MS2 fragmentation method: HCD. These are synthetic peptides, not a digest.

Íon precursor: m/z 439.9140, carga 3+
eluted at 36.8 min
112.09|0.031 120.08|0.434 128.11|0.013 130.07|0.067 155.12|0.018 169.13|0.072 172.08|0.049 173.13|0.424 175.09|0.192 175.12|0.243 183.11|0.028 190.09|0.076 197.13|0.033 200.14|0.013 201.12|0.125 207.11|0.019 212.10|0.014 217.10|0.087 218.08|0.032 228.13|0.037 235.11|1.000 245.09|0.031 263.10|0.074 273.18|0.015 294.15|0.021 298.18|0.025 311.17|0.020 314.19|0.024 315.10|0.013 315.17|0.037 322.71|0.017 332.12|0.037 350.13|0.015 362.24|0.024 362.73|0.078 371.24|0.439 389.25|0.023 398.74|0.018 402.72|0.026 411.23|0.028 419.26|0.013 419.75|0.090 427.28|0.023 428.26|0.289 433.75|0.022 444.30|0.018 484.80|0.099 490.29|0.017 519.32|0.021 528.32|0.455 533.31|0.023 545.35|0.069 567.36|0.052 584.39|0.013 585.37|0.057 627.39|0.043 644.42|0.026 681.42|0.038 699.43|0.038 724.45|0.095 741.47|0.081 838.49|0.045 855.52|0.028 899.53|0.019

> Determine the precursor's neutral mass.
1316.720 Da [(m/z − 1.00728) × 3].

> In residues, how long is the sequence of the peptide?
Peptide length = 11 residues.

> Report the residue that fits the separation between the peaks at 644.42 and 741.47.
The observed gap, 97.05, agrees with the residue mass of proline (P), 97.05.

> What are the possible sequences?
DFSINPVTLRR (prob. 0.99)

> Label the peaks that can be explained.
112.09 -> imm. R-NH3, 120.08 -> imm. F, 169.13 -> internal PV-CO, 173.13 -> internal SI-CO, 175.12 -> y1, 183.11 -> internal SI-H2O, 197.13 -> internal PV, 200.14 -> internal IN-CO, 201.12 -> internal SI, 212.10 -> internal NP, 228.13 -> internal IN, 235.11 -> a2, 245.09 -> b2-H2O, 263.10 -> b2, 273.18 -> y4^2, 298.18 -> internal PVT, 311.17 -> internal NPV, 314.19 -> y2-NH3, 315.17 -> internal SIN, 322.71 -> y5^2, 332.12 -> b3-H2O, 350.13 -> b3, 362.24 -> y6-H2O^2, 362.73 -> y6-NH3^2, 371.24 -> y6^2, 419.26 -> y7-H2O^2, 419.75 -> y7-NH3^2, 427.28 -> y3-NH3, 428.26 -> y7^2, 444.30 -> y3, 484.80 -> y8^2, 519.32 -> y9-H2O^2, 528.32 -> y9^2, 545.35 -> y4, 567.36 -> internal PVTLR, 627.39 -> y5-NH3, 644.42 -> y5, 724.45 -> y6-NH3, 741.47 -> y6, 838.49 -> y7-NH3, 855.52 -> y7

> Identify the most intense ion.
Peak at m/z 235.11, assigned a2: the first 2 residues (DF), charge 1+, minus CO.

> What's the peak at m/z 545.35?
m/z 545.35, ion y4, the last 4 residues (TLRR), charge 1+.

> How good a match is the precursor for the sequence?
Taking 439.9140 as the calculated m/z, the error equals +0.1 ppm.

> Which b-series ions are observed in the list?
b2 and b3.